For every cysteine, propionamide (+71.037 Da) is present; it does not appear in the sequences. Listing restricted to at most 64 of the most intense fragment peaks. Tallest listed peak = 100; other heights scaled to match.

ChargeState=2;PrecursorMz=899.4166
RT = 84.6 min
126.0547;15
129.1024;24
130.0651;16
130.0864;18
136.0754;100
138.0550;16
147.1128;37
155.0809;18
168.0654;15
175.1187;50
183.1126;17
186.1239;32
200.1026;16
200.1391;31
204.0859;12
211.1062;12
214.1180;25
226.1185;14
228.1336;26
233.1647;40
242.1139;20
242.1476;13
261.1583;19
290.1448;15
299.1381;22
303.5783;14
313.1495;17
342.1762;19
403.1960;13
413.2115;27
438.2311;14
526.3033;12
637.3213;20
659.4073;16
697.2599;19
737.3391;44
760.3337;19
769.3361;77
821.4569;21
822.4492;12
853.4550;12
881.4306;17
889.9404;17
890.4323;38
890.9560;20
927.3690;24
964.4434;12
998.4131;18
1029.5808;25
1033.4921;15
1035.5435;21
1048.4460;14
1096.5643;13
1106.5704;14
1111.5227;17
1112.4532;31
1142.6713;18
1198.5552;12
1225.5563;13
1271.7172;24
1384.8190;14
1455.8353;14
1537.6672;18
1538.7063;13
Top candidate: FIPGSALNAMVEM[+15.9949]MDR, 60% / FIPGSALNAMVEMM[+15.9949]DR, 40%
The peaks do not settle the modification site.
Protein match: Isoleucine--tRNA ligase, mitochondrial (IARS2, G3MWG4)
Species: Bos taurus
Precursor neutral mass: 1796.819 Da
Fragment assignments (top candidate):
ion	m/z
y1	175.1187
a2	233.1647
int. PGS	242.1139
b2	261.1583
y2	290.1448
int. PGSA	313.1495
y5	697.2599
y14-CH4SO²⁺	737.3391
y14-H2O²⁺	760.3337
y14²⁺	769.3361
b9-H2O	853.4550
y7	927.3690
y8	998.4131
y9-CH4SO	1048.4460
y9	1112.4532
y10	1225.5563
y14	1537.6672
Likely interfering peptide: NVQALEIELQSQLALK, 2+, precursor 899.01. Ions: y1 147.1128, b2 214.1180, b3 342.1762, b4 413.2115, y6 659.4073, y10 1142.6713, y11 1271.7172, y13 1455.8353

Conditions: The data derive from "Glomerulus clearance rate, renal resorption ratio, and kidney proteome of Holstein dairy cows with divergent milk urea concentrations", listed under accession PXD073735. Taxonomy: Bos taurus. Sample details: strain: German Holstein; material: kidney cortex and medulla; medium: total mixed ration, 15% crude protein. The sample was digested using trypsin. What were the spectra measured on? Q Exactive HF.